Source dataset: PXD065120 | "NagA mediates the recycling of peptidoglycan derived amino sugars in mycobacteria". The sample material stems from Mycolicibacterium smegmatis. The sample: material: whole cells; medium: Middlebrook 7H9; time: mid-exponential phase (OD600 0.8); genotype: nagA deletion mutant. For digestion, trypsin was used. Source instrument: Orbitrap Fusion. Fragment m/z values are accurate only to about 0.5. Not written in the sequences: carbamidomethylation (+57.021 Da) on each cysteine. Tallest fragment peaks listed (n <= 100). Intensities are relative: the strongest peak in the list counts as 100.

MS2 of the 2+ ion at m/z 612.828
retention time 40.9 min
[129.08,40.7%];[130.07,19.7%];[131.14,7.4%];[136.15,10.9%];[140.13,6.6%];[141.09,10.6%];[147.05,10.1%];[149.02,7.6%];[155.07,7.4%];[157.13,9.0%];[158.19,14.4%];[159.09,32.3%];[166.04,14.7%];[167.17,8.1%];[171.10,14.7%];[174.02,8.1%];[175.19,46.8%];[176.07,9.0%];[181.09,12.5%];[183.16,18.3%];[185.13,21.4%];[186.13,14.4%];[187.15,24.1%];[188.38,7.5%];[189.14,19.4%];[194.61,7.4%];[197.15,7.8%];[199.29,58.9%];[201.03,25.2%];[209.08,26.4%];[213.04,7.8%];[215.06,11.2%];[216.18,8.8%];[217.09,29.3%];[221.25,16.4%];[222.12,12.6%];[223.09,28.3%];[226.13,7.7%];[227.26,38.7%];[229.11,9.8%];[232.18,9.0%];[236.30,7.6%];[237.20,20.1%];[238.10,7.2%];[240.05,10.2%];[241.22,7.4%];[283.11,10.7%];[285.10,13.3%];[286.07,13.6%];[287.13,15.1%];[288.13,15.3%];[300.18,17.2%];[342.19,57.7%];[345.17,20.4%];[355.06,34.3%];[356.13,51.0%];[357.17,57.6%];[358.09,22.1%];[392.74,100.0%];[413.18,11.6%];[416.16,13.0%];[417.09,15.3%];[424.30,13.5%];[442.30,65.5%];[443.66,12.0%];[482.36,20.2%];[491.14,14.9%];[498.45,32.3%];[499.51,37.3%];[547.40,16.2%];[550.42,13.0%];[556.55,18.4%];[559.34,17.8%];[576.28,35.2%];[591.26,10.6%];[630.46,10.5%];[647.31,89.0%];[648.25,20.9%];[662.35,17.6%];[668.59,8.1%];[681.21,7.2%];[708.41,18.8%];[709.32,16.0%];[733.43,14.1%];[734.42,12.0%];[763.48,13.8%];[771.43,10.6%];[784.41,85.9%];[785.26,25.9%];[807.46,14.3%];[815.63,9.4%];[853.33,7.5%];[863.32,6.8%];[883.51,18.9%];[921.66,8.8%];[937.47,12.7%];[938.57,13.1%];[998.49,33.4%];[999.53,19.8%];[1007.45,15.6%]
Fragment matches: y1-H2O at 157.13; imm(W) at 159.09; y1 at 175.19; a2 at 199.29; b2-H2O at 209.08; b2 at 227.26; b3 at 342.19; y6^2 at 392.74; y7^2 at 442.30; y9^2 at 556.55; y4 at 576.28; y5 at 647.31; y5 13C at 648.25; b7 at 763.48; y6 at 784.41; y6 13C at 785.26; y7 at 883.51; y8 at 998.49; y8 13C at 999.53
Best match: LLDVHANTWR
Confidence: 99%
Alternatives: -
Modified residues: none; Elemental formula: C55H85N17O15; Calculated monoisotopic mass: 1223.6411 Da; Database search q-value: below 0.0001; Source protein: Protein translocase subunit SecA 2 (secA2, A0QYG9); Order not shown by the fragments: T8-W9